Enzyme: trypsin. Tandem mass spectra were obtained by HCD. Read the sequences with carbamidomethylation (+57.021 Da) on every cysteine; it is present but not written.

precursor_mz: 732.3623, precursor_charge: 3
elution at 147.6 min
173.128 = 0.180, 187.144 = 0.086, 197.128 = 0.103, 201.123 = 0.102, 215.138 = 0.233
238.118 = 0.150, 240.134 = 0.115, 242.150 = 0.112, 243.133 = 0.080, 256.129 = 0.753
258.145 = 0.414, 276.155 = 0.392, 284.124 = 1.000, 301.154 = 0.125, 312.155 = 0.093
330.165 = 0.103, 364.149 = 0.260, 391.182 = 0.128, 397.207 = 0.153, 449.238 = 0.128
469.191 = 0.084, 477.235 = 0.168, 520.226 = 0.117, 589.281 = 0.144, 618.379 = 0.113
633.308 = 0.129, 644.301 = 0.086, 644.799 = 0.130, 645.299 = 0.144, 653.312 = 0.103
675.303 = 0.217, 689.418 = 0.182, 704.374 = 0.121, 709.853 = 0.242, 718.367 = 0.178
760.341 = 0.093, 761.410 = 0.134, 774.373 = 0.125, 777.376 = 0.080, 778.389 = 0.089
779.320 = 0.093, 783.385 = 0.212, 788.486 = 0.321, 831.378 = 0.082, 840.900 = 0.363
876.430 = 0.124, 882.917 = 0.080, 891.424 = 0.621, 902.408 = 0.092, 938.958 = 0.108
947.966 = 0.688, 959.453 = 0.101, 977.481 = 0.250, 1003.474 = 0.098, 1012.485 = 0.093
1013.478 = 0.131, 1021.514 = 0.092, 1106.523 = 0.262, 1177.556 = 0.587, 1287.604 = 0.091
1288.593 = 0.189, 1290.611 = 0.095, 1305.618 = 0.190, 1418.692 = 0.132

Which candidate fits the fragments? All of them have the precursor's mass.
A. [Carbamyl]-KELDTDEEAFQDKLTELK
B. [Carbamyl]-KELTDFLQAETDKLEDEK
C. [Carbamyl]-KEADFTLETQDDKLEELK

Answer B: [Carbamyl]-KELTDFLQAETDKLEDEK.

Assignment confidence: confident, 99%
Fragment assignments: y2 = 276.155, y3 = 391.182, y4 = 520.226, y5 = 633.308, y6 = 761.410, y7 = 876.430, y8 = 977.481, y9 = 1106.523, y10 = 1177.556, y10(2+) = 589.281, y11 = 1305.618, y11(2+) = 653.312, y12 = 1418.692, y12(2+) = 709.853, y13(2+) = 783.385, y14(2+) = 840.900, y15(2+) = 891.424, y16(2+) = 947.966, y17(2+) = 1012.485, b2 = 301.154, b4(2+) = 258.145, b6 = 777.376, y11-H2O = 1287.604, y11-NH3 = 1288.593, y11-H2O(2+) = 644.301, y11-NH3(2+) = 644.799, y15-NH3(2+) = 882.917, y16-H2O(2+) = 938.958, y17-H2O(2+) = 1003.474, b2-NH3 = 284.124, b3-NH3 = 397.207, int LT-CO = 187.144, int LT-H2O = 197.128, int LT = 215.138, int LQ = 242.150, int EL = 243.133, int LTD-H2O = 312.155, int LTD = 330.165, int TDF = 364.149, int LTDF = 477.235, y11-NH3(2+) isotope = 645.299